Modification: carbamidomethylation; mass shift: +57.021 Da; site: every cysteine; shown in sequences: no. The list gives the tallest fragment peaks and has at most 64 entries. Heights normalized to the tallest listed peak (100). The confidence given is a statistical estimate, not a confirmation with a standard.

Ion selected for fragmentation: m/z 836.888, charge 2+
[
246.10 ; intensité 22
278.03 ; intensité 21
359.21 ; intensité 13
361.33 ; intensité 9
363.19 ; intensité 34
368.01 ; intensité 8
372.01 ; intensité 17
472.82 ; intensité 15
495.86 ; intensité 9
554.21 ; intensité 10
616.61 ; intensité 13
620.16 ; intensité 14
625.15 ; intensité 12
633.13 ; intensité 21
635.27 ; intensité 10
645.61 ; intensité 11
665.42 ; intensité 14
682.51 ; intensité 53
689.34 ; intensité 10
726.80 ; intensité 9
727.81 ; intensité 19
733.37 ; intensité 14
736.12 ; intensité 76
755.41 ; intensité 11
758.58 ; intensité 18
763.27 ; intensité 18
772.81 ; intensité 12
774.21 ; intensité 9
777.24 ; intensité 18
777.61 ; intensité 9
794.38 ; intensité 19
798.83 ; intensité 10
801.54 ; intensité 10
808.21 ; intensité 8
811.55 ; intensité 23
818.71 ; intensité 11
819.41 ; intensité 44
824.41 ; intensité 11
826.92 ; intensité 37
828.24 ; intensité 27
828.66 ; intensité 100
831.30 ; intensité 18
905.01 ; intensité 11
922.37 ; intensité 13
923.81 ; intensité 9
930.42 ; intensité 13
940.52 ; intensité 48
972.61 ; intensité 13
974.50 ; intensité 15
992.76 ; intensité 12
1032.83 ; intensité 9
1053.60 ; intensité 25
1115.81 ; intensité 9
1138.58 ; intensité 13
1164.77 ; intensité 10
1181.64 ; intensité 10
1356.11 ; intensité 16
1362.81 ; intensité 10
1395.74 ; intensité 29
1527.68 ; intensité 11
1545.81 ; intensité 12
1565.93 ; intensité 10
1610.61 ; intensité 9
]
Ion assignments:
278.03	y2
682.51	y5
811.55	y6
940.52	y7
1053.60	y8
1181.64	y9
736.12	y11++
363.19	b3
620.16	b5
733.37	b6
1138.58	b9
1395.74	b11
665.42	y5-NH3
794.38	y6-NH3
974.50	b8-NH3
828.24	precursor-H2O++
First choice: MACEQIEEFKEMK (0.99)
Explained intensity: 38%
Backbone bonds with an ion: 9 of 12
Neutral mass: 1671.761 Da
Order taken from the database: M1-A2, K10-E11, M12-K13

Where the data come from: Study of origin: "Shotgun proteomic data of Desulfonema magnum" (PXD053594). Sample species: Desulfonema magnum str. Montpellier. The digestion used trypsin. Instrument used: Bruker Daltonics amaZon series. Fragments were measured at unit resolution, so match them within 0.5 m/z.